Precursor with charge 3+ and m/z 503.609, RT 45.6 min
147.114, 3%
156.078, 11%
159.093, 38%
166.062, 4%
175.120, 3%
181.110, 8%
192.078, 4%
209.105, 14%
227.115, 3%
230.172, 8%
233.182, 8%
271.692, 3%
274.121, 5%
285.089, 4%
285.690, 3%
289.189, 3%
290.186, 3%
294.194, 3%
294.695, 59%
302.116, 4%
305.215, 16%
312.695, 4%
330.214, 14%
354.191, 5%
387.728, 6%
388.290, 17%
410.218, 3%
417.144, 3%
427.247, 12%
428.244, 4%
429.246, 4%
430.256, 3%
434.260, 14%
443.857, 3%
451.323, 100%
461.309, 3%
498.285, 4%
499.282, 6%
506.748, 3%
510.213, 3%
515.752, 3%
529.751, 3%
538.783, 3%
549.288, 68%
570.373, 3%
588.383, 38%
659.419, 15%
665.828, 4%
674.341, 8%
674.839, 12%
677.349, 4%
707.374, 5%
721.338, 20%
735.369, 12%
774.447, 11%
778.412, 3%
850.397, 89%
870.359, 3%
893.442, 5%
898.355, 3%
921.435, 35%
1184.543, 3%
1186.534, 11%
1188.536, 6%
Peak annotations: {"y1": 451.32, "y2": 588.38, "y2 2+": 294.70, "y3": 659.42, "y3 2+": 330.21, "y4": 774.45, "y4 2+": 387.73, "b1": 434.26, "b2": 549.29, "b3": 735.37, "b4": 850.40, "b5": 921.44, "b6 2+": 529.75, "y2-H2O": 570.37, "a3": 707.37, "a5": 893.44, "int(AH-CO)": 181.11, "int(AH)": 209.11, "int(DW-CO)": 274.12, "int(DW)": 302.12, "int(DWD)": 417.14, "int(WDAH)": 510.21, "imm W": 159.09, "tag ion": 305.22}
Proposed sequence: [+304.2071]-EDWDAHK[+304.2071]
Posterior probability: 99%
Chemical formula: C55[13C]14H103N13[15N]4O20 | Source protein: Apical junction component 1 homolog (Ajm1, A2AJA9) | Protein positions: 701-707

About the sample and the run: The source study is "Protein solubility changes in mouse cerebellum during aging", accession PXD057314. The sample derives from Mus musculus. Conditions of this sample: run type: fraction series; material: cerebellum; fraction: 54. Cleavage enzyme: trypsin. The instrument was Orbitrap Exploris 480, and the fragmentation method was HCD.